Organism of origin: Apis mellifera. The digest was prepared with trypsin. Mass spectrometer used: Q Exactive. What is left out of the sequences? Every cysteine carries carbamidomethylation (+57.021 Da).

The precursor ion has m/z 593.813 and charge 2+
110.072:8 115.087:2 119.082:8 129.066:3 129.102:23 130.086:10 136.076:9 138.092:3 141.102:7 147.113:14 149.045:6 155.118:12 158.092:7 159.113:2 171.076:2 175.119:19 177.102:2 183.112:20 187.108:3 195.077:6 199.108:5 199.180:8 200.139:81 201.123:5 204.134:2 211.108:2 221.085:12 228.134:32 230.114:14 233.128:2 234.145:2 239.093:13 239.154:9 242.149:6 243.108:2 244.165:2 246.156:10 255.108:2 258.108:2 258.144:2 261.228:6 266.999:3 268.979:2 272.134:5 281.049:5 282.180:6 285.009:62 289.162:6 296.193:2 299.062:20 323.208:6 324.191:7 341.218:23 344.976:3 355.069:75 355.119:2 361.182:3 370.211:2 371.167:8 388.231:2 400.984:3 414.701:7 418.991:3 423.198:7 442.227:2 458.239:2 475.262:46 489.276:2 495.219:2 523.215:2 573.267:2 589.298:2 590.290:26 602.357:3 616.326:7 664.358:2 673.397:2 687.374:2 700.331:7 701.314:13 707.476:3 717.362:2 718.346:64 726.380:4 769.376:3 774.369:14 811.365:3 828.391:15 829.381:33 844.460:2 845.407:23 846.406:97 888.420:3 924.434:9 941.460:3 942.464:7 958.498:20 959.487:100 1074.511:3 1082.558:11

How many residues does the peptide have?
10 residues long.

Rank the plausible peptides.
NLLQQDSVNR
Probability correct: 99%

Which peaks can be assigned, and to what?
959.49 = y8, 846.41 = y7, 200.14 = a2, 718.35 = y6, 475.26 = y4, 829.38 = y7-NH3, 228.13 = b2, 590.29 = y5, 341.22 = b3, 175.12 = y1, 828.39 = y7-H2O, 701.31 = y6-NH3, 414.70 = y7-H2O(2+), 158.09 = y1-NH3, 942.46 = y8-NH3, 700.33 = y6-H2O, 324.19 = b3-NH3, 242.15 = int. LQ, 289.16 = y2, 323.21 = b3-H2O, 272.13 = y2-NH3, 187.11 = int. SV, 388.23 = y3, 159.11 = int. SV-CO, 573.27 = y5-NH3, 458.24 = y4-NH3, 370.21 = int. LQQ, 211.11 = b2-NH3

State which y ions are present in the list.
y1, y2, y3, y4, y5, y6, y7 and y8.